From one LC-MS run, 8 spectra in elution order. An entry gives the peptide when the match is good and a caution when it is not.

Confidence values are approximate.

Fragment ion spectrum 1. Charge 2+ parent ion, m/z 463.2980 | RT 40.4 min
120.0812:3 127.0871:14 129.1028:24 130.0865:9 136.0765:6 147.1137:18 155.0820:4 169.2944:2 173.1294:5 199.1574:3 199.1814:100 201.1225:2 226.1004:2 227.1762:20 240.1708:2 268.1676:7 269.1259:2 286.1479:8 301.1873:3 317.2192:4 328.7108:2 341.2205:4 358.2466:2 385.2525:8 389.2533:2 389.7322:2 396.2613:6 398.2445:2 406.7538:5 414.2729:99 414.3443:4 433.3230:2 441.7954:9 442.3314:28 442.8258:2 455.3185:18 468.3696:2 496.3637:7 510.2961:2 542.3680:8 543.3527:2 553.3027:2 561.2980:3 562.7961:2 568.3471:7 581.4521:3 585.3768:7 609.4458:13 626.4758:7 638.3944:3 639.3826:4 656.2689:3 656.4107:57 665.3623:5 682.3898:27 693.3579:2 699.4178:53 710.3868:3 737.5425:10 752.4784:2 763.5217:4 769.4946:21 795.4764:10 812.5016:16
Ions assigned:
| m/z | ion |
|---|---|
| 127.0871 | PG-CO internal |
| 129.1028 | y1-H2O |
| 130.0865 | y1-NH3 |
| 147.1137 | y1 |
| 155.0820 | PG internal |
| 199.1814 | a2 |
| 227.1762 | b2 |
| 268.1676 | PGL internal |
| 317.2192 | y3 |
| 341.2205 | b3 |
| 396.2613 | y4-H2O |
| 398.2445 | y7-NH3++ |
| 406.7538 | y7++ |
| 414.2729 | y4 |
| 568.3471 | y5-NH3 |
| 585.3768 | y5 |
| 682.3898 | y6-NH3 |
| 699.4178 | y6 |
| 795.4764 | y7-NH3 |
| 812.5016 | y7 |
Peptide call: LLNK[Carbamyl]PGLK
Confidence: 90%
Mods: carbamylation on K4
Elemental formula: C42H76N12O11
Intensity explained: 61%
Backbone bonds with an ion: 6 of 7

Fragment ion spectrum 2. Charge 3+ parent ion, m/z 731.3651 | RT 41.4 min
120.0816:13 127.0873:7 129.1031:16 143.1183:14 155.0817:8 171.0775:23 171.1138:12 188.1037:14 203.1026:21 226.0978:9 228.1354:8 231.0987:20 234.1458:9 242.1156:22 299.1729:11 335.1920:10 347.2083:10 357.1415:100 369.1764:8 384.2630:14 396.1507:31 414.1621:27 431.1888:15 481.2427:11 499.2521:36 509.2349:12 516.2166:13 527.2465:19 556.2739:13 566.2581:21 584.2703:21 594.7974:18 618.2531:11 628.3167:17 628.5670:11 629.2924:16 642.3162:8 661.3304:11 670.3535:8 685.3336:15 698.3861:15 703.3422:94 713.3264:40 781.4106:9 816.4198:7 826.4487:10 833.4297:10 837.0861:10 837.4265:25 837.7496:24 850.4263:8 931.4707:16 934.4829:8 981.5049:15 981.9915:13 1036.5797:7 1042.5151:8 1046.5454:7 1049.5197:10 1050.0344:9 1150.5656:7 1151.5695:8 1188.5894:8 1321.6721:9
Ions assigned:
| m/z | ion |
|---|---|
| 129.1031 | y1-H2O |
| 203.1026 | a2 |
| 231.0987 | b2 |
| 234.1458 | y2 |
| 335.1920 | y3 |
| 816.4198 | y7-NH3 |
| 833.4297 | y7 |
| 934.4829 | y8 |
| 981.5049 | y17++ |
| 1042.5151 | b9 |
| 1049.5197 | y9 |
| 1150.5656 | y10 |
| 1151.5695 | y10 iso1 |
Peptide call: TEELNREVATN[Deamidated]TEQLQTSK
Confidence: 90%
Mods: deamidation on N11
Elemental formula: C89H150N26O38
Intensity explained: 14%
Backbone bonds with an ion: 7 of 18

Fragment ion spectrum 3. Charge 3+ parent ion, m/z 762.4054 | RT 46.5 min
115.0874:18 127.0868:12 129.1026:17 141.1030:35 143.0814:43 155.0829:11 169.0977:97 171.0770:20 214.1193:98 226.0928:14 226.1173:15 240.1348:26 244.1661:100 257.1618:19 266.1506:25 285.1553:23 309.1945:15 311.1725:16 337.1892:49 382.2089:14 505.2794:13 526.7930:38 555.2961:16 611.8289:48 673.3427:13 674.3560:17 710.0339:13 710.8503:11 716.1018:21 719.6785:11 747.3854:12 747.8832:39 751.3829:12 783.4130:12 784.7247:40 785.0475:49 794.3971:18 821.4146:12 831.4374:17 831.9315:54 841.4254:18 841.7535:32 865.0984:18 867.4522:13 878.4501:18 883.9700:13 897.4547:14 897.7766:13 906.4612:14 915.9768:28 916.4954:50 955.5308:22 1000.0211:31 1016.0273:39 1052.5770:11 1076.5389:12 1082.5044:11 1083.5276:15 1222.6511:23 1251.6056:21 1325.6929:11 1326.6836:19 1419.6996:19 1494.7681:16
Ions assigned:
| m/z | ion |
|---|---|
| 115.0874 | a2 |
| 129.1026 | y1-H2O |
| 143.0814 | b2 |
| 214.1193 | b3 |
| 240.1348 | AAP internal |
| 244.1661 | y2 |
| 257.1618 | a4 |
| 266.1506 | PAP internal |
| 285.1553 | b4 |
| 311.1725 | AAAP internal |
| 337.1892 | APAP internal |
| 382.2089 | b5 |
| 505.2794 | PAPAPA internal |
| 674.3560 | y6 |
| 747.3854 | y14++ |
| 747.8832 | y14++ iso1 |
| 831.4374 | y16++ |
| 831.9315 | y16++ iso1 |
| 906.4612 | y18-H2O++ |
| 1325.6929 | y12 |
Peptide call: AAAAPAPAPAPAPEAPKEPAFDPK isolated at M+3
Confidence: 90%
Mods: none
Elemental formula: C105H160N26O31
Intensity explained: 39%
Backbone bonds with an ion: 9 of 23
Taxon: Pogona vitticeps

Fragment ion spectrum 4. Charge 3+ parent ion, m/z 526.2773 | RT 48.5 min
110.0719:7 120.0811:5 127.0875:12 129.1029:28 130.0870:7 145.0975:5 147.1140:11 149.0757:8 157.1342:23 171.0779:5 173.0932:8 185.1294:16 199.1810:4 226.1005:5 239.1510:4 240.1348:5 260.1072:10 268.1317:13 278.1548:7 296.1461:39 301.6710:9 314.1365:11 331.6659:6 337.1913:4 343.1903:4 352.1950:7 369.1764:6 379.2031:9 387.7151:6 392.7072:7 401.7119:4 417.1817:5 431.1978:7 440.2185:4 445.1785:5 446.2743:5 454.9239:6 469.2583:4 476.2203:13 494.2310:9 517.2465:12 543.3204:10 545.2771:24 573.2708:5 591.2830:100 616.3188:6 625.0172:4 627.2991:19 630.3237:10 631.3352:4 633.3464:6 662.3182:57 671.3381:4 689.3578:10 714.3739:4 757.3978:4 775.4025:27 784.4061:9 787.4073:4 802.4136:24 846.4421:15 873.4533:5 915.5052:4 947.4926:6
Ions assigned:
| m/z | ion |
|---|---|
| 129.1029 | y1-H2O |
| 130.0870 | y1-NH3 |
| 145.0975 | TA-CO internal |
| 147.1140 | y1 |
| 157.1342 | AL-CO internal |
| 173.0932 | TA internal |
| 185.1294 | AL internal |
| 260.1072 | b2 |
| 278.1548 | y2 |
| 296.1461 | y5++ |
| 314.1365 | PS[Formyl]T internal |
| 331.6659 | y6++ |
| 379.2031 | y3 |
| 392.7072 | b7-H2O++ |
| 401.7119 | b7++ |
| 445.1785 | PS[Formyl]TM internal |
| 476.2203 | y4-H2O |
| 494.2310 | y4 |
| 517.2465 | b4 |
| 573.2708 | y5-H2O |
| 591.2830 | y5 |
| 630.3237 | b5 |
| 662.3182 | y6 |
| 757.3978 | y7-H2O |
| 775.4025 | y7 |
| 784.4061 | b7-H2O |
| 802.4136 | b7 |
| 846.4421 | y8 |
| 915.5052 | b8 |
| 947.4926 | y9 |
Peptide call: MQKEITALAPS[Formyl]TMK
Confidence: 85%
Alternatives: something else - 15%
Mods: formylation on S11
Elemental formula: C67H117N17O22S2
Intensity explained: 68%
Backbone bonds with an ion: 11 of 13

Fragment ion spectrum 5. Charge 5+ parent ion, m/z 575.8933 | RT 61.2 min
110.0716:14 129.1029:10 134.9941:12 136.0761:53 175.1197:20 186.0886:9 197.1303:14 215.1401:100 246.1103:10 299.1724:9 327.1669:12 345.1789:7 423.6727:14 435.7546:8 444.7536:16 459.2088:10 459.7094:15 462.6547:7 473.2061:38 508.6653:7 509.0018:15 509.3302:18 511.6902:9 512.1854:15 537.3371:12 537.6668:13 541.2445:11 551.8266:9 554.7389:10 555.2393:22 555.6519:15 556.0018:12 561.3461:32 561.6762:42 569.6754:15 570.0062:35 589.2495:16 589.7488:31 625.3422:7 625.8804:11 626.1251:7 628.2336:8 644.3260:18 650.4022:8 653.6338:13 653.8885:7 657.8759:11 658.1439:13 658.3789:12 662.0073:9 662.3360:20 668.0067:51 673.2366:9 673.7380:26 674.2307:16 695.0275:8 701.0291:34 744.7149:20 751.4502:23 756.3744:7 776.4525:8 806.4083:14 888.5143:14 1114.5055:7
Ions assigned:
| m/z | ion |
|---|---|
| 110.0716 | imm H |
| 136.0761 | imm Y |
| 175.1197 | y1 |
| 246.1103 | b3 |
| 327.1669 | b4-H2O |
| 345.1789 | b4 |
| 435.7546 | y7-H2O++ |
| 444.7536 | y7++ |
| 551.8266 | y9++ |
| 644.3260 | b7 |
| 650.4022 | y5 |
| 657.8759 | y11++ |
| 658.3789 | y11++ iso1 |
| 668.0067 | y17+++ |
| 701.0291 | y18+++ |
| 744.7149 | y19+++ |
| 751.4502 | y6 |
| 888.5143 | y7 |
Peptide call: SGTVIGQ[Deamidated]MVATDRDEPDTLHTALKYR
Confidence: 50%
Alternatives: SGTVIGQMVATDRDEPDTLHTALKYR isolated at M+1 - 40%
Taxon: Pogona vitticeps

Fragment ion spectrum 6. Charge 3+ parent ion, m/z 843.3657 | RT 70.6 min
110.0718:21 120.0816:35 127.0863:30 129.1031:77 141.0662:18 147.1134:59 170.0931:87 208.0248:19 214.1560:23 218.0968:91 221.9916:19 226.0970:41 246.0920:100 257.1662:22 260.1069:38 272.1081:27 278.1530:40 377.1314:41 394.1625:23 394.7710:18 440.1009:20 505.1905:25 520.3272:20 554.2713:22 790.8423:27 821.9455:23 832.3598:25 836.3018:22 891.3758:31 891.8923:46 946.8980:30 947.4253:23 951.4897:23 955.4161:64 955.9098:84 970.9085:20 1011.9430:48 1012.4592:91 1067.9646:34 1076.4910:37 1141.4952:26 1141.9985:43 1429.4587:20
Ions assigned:
| m/z | ion |
|---|---|
| 120.0816 | imm F |
| 129.1031 | y1-H2O |
| 147.1134 | y1 |
| 218.0968 | a2 |
| 246.0920 | b2 |
| 260.1069 | MQ internal |
| 278.1530 | y2 |
| 377.1314 | b3 |
| 505.1905 | b4 |
| 554.2713 | y4 |
| 790.8423 | b13++ |
| 832.3598 | y6 |
| 891.3758 | y14++ |
| 946.8980 | y15-NH3++ |
| 955.4161 | y15++ |
| 955.9098 | y15++ iso1 |
| 1011.9430 | y16++ |
| 1141.4952 | y18++ |
| 1141.9985 | y18++ iso1 |
Peptide call: NMMQIQSDNQYRADYDEFMK isolated at M+1
Confidence: 99%
Mods: none
Elemental formula: C106H159N29O37S3
Intensity explained: 56%
Backbone bonds with an ion: 10 of 19
Taxon: Pogona vitticeps

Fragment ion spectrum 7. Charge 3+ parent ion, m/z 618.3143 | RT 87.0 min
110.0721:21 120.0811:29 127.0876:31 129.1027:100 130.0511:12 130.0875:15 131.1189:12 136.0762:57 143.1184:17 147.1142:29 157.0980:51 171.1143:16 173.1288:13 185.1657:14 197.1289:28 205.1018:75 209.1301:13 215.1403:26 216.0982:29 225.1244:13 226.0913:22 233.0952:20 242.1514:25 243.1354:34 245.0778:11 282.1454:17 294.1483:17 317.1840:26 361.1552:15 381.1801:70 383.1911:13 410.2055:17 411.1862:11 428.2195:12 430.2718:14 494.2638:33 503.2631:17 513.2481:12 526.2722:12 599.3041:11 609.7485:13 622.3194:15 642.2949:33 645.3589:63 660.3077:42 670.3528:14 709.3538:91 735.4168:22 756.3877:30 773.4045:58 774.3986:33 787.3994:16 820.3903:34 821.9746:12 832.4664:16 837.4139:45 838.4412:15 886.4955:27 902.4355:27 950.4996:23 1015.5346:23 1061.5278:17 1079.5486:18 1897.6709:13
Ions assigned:
| m/z | ion |
|---|---|
| 129.1027 | y1-H2O |
| 130.0875 | y1-NH3 |
| 147.1142 | y1 |
| 205.1018 | a2 |
| 233.0952 | b2 |
| 294.1483 | y2 |
| 317.1840 | y3-CH4SO |
| 361.1552 | b3 |
| 381.1801 | y3 |
| 410.2055 | y7-H2O++ |
| 494.2638 | y4 |
| 513.2481 | b5-H2O |
| 622.3194 | y5 |
| 642.2949 | b6-H2O |
| 645.3589 | y6-CH4SO |
| 660.3077 | b6 |
| 709.3538 | y6 |
| 820.3903 | y7-NH3 |
| 837.4139 | y7 |
| 886.4955 | y8-CH4SO |
| 902.4355 | b8 |
| 950.4996 | y8 |
| 1061.5278 | y9-H2O |
| 1079.5486 | y9 |
Peptide call: TMQGLEIELQSQLSM[Oxidation]K isolated at M+1
Confidence: 99%
Mods: oxidation on M15
Elemental formula: C77H134N20O28S2
Intensity explained: 50%
Backbone bonds with an ion: 12 of 15
Taxon: Pogona vitticeps

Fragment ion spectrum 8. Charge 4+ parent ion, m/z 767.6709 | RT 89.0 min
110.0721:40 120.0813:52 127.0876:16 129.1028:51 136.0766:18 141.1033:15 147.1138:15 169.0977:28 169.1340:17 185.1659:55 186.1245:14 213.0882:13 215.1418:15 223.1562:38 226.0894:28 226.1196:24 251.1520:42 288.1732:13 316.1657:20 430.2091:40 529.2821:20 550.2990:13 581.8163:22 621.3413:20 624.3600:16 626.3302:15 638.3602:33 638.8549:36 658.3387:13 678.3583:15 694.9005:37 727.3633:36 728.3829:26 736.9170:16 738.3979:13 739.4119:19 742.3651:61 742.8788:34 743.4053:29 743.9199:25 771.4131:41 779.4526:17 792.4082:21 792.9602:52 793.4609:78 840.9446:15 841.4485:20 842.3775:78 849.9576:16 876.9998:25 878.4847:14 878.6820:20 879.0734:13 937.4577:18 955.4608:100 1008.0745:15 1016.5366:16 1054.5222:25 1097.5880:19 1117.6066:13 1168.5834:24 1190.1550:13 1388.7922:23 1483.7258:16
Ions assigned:
| m/z | ion |
|---|---|
| 110.0721 | imm H |
| 120.0813 | imm F |
| 129.1028 | y1-H2O |
| 141.1033 | PA-CO internal |
| 147.1138 | y1 |
| 169.0977 | PA internal |
| 223.1562 | a2 |
| 251.1520 | b2 |
| 316.1657 | PAF internal |
| 430.2091 | PAFN internal |
| 529.2821 | PAFNV internal |
| 550.2990 | b5 |
| 581.8163 | b11++ |
| 621.3413 | b6 |
| 626.3302 | PVPAFN internal |
| 638.3602 | b12++ |
| 678.3583 | b7 |
| 694.9005 | b13++ |
| 742.3651 | y15++ |
| 792.4082 | b8 |
| 792.9602 | b15++ |
| 793.4609 | b15++ iso1 |
| 842.3775 | y9 |
| 876.9998 | b17++ |
| 937.4577 | y10-H2O |
| 955.4608 | y10 |
| 1054.5222 | y11 |
| 1168.5834 | y12 |
| 1388.7922 | b13 |
| 1483.7258 | y15 |
Peptide call: HIADLAGNKELILPVPAFNVIN[Deamidated]GGSHAGNK
Confidence: 95%
Mods: deamidation on N22
Elemental formula: C137H219N39O41
Intensity explained: 60%
Backbone bonds with an ion: 15 of 29

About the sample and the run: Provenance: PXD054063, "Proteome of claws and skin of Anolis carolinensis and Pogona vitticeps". The study's record names Anolis carolinensis and Pogona vitticeps. Enzyme used for proteolysis: trypsin. Tandem mass spectra were obtained on Orbitrap Exploris 480 by means of HCD fragmentation.